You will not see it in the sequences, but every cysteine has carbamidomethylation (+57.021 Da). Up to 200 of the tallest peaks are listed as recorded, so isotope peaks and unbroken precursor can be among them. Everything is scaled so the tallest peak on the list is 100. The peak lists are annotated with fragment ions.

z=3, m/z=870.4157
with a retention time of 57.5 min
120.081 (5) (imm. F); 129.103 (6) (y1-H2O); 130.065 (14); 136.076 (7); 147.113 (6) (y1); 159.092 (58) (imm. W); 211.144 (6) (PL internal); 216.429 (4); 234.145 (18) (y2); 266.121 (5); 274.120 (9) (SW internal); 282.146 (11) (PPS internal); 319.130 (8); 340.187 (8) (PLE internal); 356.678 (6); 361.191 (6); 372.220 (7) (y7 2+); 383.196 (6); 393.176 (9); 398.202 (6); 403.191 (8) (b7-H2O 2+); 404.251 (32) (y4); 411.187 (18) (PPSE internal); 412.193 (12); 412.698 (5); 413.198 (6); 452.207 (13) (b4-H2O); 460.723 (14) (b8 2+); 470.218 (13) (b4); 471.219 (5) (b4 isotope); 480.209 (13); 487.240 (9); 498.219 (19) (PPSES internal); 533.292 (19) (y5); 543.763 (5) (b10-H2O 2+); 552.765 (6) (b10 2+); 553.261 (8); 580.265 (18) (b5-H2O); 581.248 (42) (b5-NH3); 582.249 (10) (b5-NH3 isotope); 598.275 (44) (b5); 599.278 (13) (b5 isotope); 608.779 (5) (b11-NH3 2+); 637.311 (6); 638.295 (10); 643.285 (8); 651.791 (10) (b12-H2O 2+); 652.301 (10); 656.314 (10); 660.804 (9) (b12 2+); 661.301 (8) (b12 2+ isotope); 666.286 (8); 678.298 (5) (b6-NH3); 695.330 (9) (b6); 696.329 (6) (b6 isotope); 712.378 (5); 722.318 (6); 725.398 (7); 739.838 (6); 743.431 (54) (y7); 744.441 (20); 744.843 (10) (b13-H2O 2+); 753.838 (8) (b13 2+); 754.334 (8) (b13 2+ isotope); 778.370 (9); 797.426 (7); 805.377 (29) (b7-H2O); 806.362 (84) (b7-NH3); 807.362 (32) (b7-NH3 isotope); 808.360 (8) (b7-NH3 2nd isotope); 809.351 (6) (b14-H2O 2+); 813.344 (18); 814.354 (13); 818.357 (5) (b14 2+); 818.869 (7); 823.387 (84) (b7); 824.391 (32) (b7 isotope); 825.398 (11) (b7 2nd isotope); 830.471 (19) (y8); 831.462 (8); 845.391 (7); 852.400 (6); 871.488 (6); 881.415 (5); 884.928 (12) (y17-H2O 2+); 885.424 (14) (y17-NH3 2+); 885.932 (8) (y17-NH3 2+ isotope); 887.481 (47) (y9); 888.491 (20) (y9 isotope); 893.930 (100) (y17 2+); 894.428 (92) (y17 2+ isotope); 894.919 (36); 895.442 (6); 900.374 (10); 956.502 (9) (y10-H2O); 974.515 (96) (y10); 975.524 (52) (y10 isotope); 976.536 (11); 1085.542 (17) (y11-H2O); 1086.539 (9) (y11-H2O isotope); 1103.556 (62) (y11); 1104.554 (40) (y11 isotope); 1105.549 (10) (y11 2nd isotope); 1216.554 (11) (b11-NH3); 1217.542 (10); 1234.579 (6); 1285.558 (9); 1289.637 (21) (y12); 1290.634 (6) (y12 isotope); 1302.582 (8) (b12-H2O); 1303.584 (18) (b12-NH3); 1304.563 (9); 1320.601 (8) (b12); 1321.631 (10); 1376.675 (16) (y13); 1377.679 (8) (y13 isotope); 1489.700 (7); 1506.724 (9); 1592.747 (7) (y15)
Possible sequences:
1. QGFHQPQPPSESWESGSPLEGLSK: confident
Molecular formula: C115H169N31O39
Theoretical neutral mass: 2608.2194 Da
Precursor mass error: +2.3 ppm
Share of listed intensity explained: 78%
Bond coverage: 18 of 23
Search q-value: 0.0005
Source protein: Beta-galactosidase A (lacA, Q2UCU3)
Location: 863-886
Species: Aspergillus oryzae
Measured neutral mass: 2608.225 Da
Residues whose order the peaks leave open: Q1-H4, P18-L19, G21-L22

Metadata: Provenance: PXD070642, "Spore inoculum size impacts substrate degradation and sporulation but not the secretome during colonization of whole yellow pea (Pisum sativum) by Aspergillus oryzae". The study's record names Lathyrus oleraceus and Aspergillus oryzae RIB40. The sample: material: aqueous extract of colonized pea; time: 7 days; medium: whole yellow pea (solid-state fermentation). The sample was digested using trypsin. Acquired on Orbitrap Exploris 480.